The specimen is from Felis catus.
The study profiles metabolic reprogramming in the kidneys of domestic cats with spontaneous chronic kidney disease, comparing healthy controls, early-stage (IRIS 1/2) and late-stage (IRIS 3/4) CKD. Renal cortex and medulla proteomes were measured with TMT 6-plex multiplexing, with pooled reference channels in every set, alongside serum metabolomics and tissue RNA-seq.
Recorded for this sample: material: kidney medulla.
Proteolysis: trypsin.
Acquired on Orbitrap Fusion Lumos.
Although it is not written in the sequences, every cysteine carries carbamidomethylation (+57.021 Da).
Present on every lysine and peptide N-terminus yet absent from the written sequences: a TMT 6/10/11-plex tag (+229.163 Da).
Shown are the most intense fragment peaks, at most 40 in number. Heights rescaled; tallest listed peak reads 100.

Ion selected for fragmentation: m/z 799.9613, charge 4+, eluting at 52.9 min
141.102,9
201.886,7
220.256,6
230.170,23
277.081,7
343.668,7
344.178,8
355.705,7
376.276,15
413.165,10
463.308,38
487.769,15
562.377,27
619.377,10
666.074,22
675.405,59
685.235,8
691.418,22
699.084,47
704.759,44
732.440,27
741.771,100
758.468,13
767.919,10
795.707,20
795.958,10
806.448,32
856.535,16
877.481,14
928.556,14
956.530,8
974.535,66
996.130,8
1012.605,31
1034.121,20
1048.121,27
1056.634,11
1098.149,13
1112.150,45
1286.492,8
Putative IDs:
  VDVKEEKPVSGPAAQPADEVSK | 99%
Formula: C130[13C]16H242N30[15N]4O44 | Calculated monoisotopic mass: 3195.8162 Da | Bond coverage: 12 of 21 | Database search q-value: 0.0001 | Organism: Felis catus | Precursor neutral mass: 3195.816 Da | Order not shown by the fragments: V1-K7, P8-V9, S10-G11, P12-A13
Marked peaks: 230.170 [intact tag]; 376.276 [y1]; 413.165 [internal PADE]; 463.308 [y2]; 487.769 [y7(2+)]; 562.377 [y3]; 619.377 [b11(3+)]; 675.405 [b13(3+)]; 691.418 [y4]; 699.084 [b14(3+)]; 741.771 [b15(3+)]; 758.468 [b7(2+)]; 795.707 [precursor-17(4+)]; 795.958 [precursor-17(4+) isotope]; 806.448 [y5]; 856.535 [b9(2+)]; 877.481 [y6]; 928.556 [b11(2+)]; 956.530 [y7-18]; 974.535 [y7]; 1012.605 [b13(2+)]; 1048.121 [b14(2+)]; 1112.150 [b15(2+)]